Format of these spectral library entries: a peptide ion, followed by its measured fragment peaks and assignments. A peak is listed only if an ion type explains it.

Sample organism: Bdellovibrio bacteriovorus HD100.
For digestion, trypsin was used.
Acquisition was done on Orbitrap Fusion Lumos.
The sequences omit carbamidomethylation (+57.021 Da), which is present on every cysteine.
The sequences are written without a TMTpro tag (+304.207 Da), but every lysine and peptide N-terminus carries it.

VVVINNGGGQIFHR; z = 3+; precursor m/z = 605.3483
175.119	106	y1
295.151	29	y2-NH3
305.214	47	whole tag
312.177	117	y2
376.288	77	a1
404.283	358	b1
436.228	93	y8^2+
442.219	31	y3-NH3
459.245	166	y3
475.357	34	a2
503.351	843	b2
572.330	132	y4
574.425	65	a3
602.420	999	b3
700.387	38	y5
715.504	163	b4
757.409	51	y6
814.430	136	y7
829.545	42	b5
854.427	45	y8-NH3
871.452	379	y8
1082.515	32	y10-NH3
Certainty: high

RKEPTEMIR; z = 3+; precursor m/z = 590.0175
175.118	319	y1
305.215	36	whole tag
419.242	169	y3
459.192	34	int PTEM
461.317	58	b1
511.833	205	b3^2+
584.010	99	precursor-H2O^3+
584.342	999	precursor-NH3^3+
654.370	71	y8^2+
666.896	50	b6-NH3^2+
675.405	331	b6^2+
740.926	247	b7^2+
746.384	379	y6
797.461	153	b8^2+
Certainty: high

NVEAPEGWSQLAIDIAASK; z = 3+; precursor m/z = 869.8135
159.091	208	imm W
216.097	58	int SQ
284.123	89	int PEG
300.155	52	int VEA
329.181	63	int SQL
400.218	48	int SQLA
413.239	46	int LAID
419.257	53	b1
451.319	331	y1
470.202	76	int PEGW
518.325	91	b2
538.351	474	y2
609.388	503	y3
647.367	298	b3
680.425	430	y4
685.292	64	int PEGWSQ
718.404	999	b4
793.508	98	y5
908.536	190	y6
944.499	196	b6
1001.521	423	b7
1021.618	92	y7
1092.659	69	y8
1159.601	57	a8
1187.599	174	b8
1256.620	44	b9-H2O
1274.632	57	b9
1402.686	51	b10
Certainty: high

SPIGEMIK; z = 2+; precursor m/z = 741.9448
305.215	362	whole tag
364.252	294	a1
392.246	999	b1
451.318	927	y1
564.405	262	y2
602.382	264	b3
695.444	238	y3
788.448	228	b5
881.515	331	y5
919.489	308	b6
1032.573	241	b7
1091.643	601	y7
Certainty: high